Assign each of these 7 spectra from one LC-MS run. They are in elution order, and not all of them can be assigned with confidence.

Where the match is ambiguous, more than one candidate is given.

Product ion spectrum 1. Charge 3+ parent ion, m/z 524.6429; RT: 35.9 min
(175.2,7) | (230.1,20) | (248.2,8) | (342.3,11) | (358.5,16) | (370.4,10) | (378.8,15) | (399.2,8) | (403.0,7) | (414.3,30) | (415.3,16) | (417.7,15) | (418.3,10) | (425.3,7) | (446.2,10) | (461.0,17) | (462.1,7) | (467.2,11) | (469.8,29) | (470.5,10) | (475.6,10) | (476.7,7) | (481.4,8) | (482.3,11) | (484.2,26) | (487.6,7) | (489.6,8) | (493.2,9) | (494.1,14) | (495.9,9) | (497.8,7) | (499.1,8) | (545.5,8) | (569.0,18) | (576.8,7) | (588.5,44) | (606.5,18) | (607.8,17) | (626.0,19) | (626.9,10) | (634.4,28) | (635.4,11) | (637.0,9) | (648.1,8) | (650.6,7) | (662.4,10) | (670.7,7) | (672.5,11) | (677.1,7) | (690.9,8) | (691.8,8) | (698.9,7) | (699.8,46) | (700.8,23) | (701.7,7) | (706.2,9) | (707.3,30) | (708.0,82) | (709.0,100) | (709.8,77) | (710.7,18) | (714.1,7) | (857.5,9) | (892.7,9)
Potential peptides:
  (+229.16)-QK(+229.16)NHGINFR | 98%
Explained intensity: 15% | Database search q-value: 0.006
Identified fragments: 175.2 y1, 484.2 b4²⁺, 569.0 b6²⁺, 606.5 y5, 607.8 y8²⁺, 626.0 b7²⁺, 699.8 b8²⁺, 857.5 y7

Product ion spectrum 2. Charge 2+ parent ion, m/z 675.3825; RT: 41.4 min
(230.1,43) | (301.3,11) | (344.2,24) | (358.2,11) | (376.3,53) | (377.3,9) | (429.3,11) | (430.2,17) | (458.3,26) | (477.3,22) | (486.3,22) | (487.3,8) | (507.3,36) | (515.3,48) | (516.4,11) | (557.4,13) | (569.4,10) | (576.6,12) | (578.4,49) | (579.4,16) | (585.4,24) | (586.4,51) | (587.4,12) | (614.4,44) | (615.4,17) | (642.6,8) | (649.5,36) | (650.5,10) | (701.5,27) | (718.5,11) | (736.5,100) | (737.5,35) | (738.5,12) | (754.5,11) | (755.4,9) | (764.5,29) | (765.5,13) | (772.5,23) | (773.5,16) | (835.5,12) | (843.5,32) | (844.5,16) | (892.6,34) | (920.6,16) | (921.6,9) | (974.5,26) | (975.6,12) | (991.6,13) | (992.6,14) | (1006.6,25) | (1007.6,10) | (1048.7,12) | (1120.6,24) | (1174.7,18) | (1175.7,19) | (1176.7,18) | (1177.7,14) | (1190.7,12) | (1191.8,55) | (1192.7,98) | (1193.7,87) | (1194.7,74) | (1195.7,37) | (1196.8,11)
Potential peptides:
  (+229.16)-NNGVSAAMK(+229.16) | 99%
Explained intensity: 47% | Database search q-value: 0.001
Identified fragments: 344.2 b1, 358.2 y1-H2O, 376.3 y1, 377.3 y1 M+1, 430.2 a2, 458.3 b2, 507.3 y2, 515.3 b3, 516.4 b3 M+1, 578.4 y3, 579.4 y3 M+1, 614.4 b4, 615.4 b4 M+1, 649.5 y4, 650.5 y4 M+1, 701.5 b5, 736.5 y5, 737.5 y5 M+1, 754.5 b6-H2O, 772.5 b6, 835.5 y6, 843.5 b7, 844.5 b7 M+1, 892.6 y7, 974.5 b8, 975.6 b8 M+1, 1006.6 y8, 1007.6 y8 M+1

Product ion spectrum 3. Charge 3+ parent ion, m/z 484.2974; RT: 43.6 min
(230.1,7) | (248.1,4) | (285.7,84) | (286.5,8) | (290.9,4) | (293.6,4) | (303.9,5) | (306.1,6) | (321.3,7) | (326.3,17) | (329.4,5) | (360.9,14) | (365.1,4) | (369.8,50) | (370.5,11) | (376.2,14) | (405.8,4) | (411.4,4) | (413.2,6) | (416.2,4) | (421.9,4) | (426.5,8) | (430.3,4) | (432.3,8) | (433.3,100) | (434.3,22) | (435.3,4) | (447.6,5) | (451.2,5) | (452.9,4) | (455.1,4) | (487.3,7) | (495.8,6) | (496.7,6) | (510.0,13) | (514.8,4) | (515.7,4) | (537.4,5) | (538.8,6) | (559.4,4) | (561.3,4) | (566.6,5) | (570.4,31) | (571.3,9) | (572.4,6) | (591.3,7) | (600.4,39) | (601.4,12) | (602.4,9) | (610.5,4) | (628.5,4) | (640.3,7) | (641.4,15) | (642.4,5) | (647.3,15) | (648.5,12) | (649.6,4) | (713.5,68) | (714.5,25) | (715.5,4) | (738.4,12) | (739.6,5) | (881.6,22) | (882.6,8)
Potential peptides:
  (+229.16)-EAGLLPAHGK(+229.16) | 99%
Explained intensity: 68% | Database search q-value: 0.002
Identified fragments: 285.7 y3²⁺, 369.8 y5²⁺, 376.2 y1, 430.3 b2, 432.3 b7-H2O²⁺, 433.3 y2, 434.3 y2 M+1, 487.3 b3, 510.0 b8²⁺, 570.4 y3, 571.3 y3 M+1, 600.4 b4, 601.4 b4 M+1, 641.4 y4, 642.4 y4 M+1, 713.5 b5, 714.5 b5 M+1, 738.4 y5, 739.6 y5 M+1, 881.6 b7, 882.6 b7 M+1

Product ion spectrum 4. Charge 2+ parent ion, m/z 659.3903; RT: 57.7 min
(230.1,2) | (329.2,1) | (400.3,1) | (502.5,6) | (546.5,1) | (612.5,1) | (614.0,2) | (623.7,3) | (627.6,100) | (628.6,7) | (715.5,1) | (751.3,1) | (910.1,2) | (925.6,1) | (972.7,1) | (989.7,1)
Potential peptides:
  (+229.16)-VALEAM(+15.99)VLAR | 60%
Identified fragments: none made

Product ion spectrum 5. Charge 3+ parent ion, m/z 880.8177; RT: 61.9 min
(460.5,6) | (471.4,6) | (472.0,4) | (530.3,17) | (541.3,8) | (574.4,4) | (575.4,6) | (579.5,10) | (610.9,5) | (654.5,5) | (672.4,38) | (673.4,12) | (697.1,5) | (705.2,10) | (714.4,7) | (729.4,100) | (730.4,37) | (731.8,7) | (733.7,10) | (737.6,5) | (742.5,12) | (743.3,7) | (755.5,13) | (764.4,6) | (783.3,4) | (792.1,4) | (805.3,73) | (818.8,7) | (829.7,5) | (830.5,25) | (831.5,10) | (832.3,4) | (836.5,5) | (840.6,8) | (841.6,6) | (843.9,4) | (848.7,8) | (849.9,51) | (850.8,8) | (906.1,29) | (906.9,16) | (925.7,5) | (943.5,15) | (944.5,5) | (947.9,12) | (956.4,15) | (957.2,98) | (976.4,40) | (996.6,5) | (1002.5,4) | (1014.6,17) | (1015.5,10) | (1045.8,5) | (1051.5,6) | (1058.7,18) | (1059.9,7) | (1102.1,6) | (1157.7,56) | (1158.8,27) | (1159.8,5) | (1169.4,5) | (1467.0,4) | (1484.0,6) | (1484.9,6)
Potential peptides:
  (+229.16)-VQVTTGSGVVPTATVALTGPDGVER | 90%
Explained intensity: 70% | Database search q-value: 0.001
Identified fragments: 575.4 y5, 579.5 b10²⁺, 672.4 y6, 673.4 y6 M+1, 705.2 b13-H2O²⁺, 729.4 y7, 730.4 y7 M+1, 733.7 y15-H2O²⁺, 742.5 y15²⁺, 755.5 b14-H2O²⁺, 764.4 b14²⁺, 792.1 y16²⁺, 805.3 b15-H2O²⁺, 830.5 y8, 831.5 y8 M+1, 840.6 b16-H2O²⁺, 849.9 b16²⁺, 906.1 b17²⁺, 943.5 y9, 944.5 y9 M+1, 947.9 b18-H2O²⁺, 956.4 b18²⁺, 976.4 b19-H2O²⁺, 996.6 y10-H2O, 1014.6 y10, 1015.5 y10 M+1, 1058.7 b9, 1059.9 b9 M+1, 1157.7 b10, 1158.8 b10 M+1, 1169.4 b23²⁺

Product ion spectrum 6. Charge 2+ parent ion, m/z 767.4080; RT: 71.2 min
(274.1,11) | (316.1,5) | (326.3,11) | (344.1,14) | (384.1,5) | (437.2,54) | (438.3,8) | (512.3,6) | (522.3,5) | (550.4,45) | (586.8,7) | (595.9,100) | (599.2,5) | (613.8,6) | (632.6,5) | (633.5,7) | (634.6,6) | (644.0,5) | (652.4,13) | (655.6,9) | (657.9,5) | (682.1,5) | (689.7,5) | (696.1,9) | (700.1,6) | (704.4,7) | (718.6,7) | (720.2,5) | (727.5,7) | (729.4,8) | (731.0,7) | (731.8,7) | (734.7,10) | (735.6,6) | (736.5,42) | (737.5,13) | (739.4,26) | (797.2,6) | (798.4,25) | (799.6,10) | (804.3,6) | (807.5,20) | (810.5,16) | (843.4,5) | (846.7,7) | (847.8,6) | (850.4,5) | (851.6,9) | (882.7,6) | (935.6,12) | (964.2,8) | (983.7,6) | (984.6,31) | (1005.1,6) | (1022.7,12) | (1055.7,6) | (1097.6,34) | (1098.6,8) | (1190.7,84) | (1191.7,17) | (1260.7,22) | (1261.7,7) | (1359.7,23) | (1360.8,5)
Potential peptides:
  (+42.01)-TSLPASQAWLYVR | 99%
Explained intensity: 70% | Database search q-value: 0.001
Identified fragments: 274.1 y2, 326.3 b3-H2O, 344.1 b3, 437.2 y3, 438.3 y3 M+1, 512.3 b5, 550.4 y4, 595.9 y10²⁺, 652.4 y11²⁺, 696.1 y12²⁺, 727.5 b7, 736.5 y5, 737.5 y5 M+1, 798.4 b8, 807.5 y6, 935.6 y7, 984.6 b9, 1022.7 y8, 1097.6 b10, 1098.6 b10 M+1, 1190.7 y10, 1191.7 y10 M+1, 1260.7 b11, 1261.7 b11 M+1, 1359.7 b12, 1360.8 b12 M+1

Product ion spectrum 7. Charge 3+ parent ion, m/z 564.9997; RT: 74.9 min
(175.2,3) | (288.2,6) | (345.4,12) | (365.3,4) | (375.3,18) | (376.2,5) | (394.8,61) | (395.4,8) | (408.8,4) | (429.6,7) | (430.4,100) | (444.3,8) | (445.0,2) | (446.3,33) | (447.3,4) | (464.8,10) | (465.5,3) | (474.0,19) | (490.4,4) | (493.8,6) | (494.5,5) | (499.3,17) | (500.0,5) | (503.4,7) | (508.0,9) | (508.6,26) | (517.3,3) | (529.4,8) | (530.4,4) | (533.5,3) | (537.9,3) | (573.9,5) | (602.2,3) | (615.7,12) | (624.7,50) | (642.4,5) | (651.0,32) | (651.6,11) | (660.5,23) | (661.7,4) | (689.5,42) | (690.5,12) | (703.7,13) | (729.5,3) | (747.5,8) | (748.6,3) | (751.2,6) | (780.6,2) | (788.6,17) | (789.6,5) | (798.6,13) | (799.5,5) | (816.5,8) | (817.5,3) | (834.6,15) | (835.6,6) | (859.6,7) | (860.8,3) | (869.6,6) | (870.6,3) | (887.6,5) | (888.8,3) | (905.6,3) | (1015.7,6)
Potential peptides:
  (+229.16)-LFAQVASSLTASLR | 99%
Explained intensity: 79% | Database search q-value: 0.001
Identified fragments: 175.2 y1, 288.2 y2, 345.4 b4²⁺, 375.3 y3, 376.2 y3 M+1, 394.8 b5²⁺, 430.4 b6²⁺, 446.3 y4, 447.3 y4 M+1, 464.8 b7-H2O²⁺, 474.0 b7²⁺, 490.4 b2, 508.6 b8-H2O²⁺, 529.4 y5-H2O, 533.5 a3, 573.9 b9²⁺, 615.7 b10-H2O²⁺, 624.7 b10²⁺, 642.4 y6-H2O, 651.0 b11-H2O²⁺, 660.5 y6, 661.7 y6 M+1, 689.5 b4, 690.5 b4 M+1, 703.7 b12²⁺, 729.5 y7-H2O, 747.5 y7, 748.6 y7 M+1, 788.6 b5, 789.6 b5 M+1, 816.5 y8-H2O, 834.6 y8, 835.6 y8 M+1, 859.6 b6, 887.6 y9-H2O, 888.8 y9-H2O M+1, 905.6 y9

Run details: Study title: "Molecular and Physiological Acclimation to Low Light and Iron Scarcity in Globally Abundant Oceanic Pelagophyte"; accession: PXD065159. Species of origin: Pelagomonas calceolata. Recorded for this sample: strain: CCMP1756; material: cells; medium: Aquil synthetic seawater; mixed conditions: iron replete, deplete and resupply at high and low light, day and night, plus pooled reference; fraction: 10. For digestion, trypsin was used. Mass spectrometer: LTQ Orbitrap Velos. Fragmentation method: CID. MS2 resolution: low (0.5 m/z tolerance).